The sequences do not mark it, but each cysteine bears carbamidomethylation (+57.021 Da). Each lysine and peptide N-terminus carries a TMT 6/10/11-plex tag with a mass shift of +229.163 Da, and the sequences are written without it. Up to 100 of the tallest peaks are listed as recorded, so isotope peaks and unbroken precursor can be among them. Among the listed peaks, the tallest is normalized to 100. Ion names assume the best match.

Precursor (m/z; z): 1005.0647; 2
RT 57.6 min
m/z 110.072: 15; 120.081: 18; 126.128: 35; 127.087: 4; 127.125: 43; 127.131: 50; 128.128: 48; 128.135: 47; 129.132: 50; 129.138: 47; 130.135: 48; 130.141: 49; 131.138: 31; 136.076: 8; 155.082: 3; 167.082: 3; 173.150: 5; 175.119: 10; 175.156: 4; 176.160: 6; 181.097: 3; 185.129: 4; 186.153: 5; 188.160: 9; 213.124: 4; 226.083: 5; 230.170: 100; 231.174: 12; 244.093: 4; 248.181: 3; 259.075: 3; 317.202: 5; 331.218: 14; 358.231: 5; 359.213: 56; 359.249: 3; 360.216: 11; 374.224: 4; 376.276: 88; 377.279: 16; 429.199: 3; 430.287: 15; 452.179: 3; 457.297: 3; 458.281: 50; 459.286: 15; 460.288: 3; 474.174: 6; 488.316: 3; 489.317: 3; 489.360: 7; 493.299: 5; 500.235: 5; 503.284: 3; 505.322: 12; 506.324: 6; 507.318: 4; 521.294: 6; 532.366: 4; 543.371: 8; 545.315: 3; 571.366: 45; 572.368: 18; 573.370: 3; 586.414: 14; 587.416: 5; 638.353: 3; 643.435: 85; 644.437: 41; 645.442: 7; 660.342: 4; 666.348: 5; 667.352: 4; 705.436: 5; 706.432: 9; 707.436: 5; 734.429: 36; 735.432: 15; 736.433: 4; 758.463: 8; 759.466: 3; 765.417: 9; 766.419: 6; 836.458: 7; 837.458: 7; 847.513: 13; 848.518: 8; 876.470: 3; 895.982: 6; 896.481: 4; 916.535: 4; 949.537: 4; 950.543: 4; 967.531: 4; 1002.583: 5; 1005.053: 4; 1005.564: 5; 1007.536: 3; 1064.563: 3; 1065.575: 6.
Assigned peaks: 376.28: y1 +K, 489.36: y2 +I, 586.41: y3 +P, 643.44: y4 +G, 758.46: y5 +N(deam), 1002.58: y7 +PF, 638.35: y9 2+ +IC, 359.21: b1 +E, 458.28: b2 +V, 571.37: b3 +I, 734.43: b4 +Y, 847.51: b5 +I, 1007.54: b6 +C, 359.25: y1-NH3, 331.22: a1, 430.29: a2, 543.37: a3, 706.43: a4, 127.09: GP-CO internal, 155.08: GP internal, 120.08: immonium F, 136.08: immonium Y, 230.17: tag ion, 126.13: tag reporter, 127.13: tag reporter, 127.13: tag reporter, 128.13: tag reporter, 128.14: tag reporter, 129.13: tag reporter, 129.14: tag reporter, 130.14: tag reporter, 130.14: tag reporter, 131.14: tag reporter, 231.17: tag ion M+1, 360.22: b1 M+1, 377.28: y1 M+1, 459.29: b2 M+1, 460.29: b2 M+2, 572.37: b3 M+1, 573.37: b3 M+2, 587.42: y3 M+1, 644.44: y4 M+1, 645.44: y4 M+2, 707.44: a4 M+1, 735.43: b4 M+1, 736.43: b4 M+2, 759.47: y5 M+1, 848.52: b5 M+1
Assignment: EVIYICPFN(deam)GPIK (very high)
Modified residues: deamidation on N9
Molecular formula: C89[13C]8H151N17[15N]2O24S
Monoisotopic mass: 2008.1109 Da
Precursor error: +2.0 ppm
Share of listed intensity explained: 82%
Measured neutral mass: 2008.115 Da

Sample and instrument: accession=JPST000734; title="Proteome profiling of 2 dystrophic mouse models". The sample was prepared from Mus musculus. The sample: strain: C57BL/6 background; material: tibialis anterior muscle; health: mixed: healthy and Duchenne muscular dystrophy models; time: 16 weeks of age; multiplexed genotypes: wild type, mdx, mdx52 (3 mice each); fraction: IEF fraction 24. The proteins were cleaved with trypsin. The instrument in this experiment was Q Exactive; ions were fragmented by HCD.